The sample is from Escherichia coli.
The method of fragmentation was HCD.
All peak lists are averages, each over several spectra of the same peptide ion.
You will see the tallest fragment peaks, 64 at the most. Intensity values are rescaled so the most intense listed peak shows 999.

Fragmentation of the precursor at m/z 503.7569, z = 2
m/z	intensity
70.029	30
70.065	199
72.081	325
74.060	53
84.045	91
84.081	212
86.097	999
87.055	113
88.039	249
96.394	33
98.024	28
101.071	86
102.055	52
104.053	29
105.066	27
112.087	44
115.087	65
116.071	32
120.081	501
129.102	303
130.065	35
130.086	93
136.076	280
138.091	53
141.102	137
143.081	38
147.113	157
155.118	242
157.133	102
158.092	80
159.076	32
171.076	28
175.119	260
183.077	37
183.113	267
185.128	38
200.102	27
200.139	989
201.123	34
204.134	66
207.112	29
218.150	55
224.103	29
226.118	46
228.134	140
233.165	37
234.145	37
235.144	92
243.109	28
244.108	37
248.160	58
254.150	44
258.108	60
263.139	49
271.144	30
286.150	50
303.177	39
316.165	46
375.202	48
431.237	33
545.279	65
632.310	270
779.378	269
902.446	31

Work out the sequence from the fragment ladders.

Neutral mass 1005.499 Da (precursor m/z 503.7569, 2+).

The y ladder begins at 19.018 (water plus a proton) and is read from the C-terminus:
y1 175.119: +156.101 = R
y2 303.177: +128.058 = Q
y3 431.237: +128.060 = Q
y4 545.279: +114.042 = N
y5 632.310: +87.031 = S
y6 779.378: +147.068 = F
How far from the last y ion to MH+? 227.13 = a gap that could be A + R, or L/I + N, or Q + V

b ladder from the N-terminus, baseline proton = 1.007:
b2 228.134: +227.127 = a gap that could be A + R, or L/I + N, or Q + V
b3 375.202: +147.068 = F

What the steps support is [gap 227.127]FSNQQR; they leave the rest open.

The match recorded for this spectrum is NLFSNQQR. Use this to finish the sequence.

227.127 Da is NL, whose residues add up to 227.127.
The peptide's calculated mass is 1005.499 Da.

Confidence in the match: high, 99%
Peaks accounted for:
86.097,immonium L/I
200.139,a2+
120.081,immonium F
632.310,y5+
779.378,y6+
175.119,y1+
228.134,b2+
87.055,a1+
84.045,immonium Q-NH3
101.071,immonium Q
158.092,y1-NH3+
545.279,y4+
286.150,y2-NH3+
375.202,b3+
112.087,immonium R-NH3
303.177,y2+
431.237,y3+
243.109,int. NQ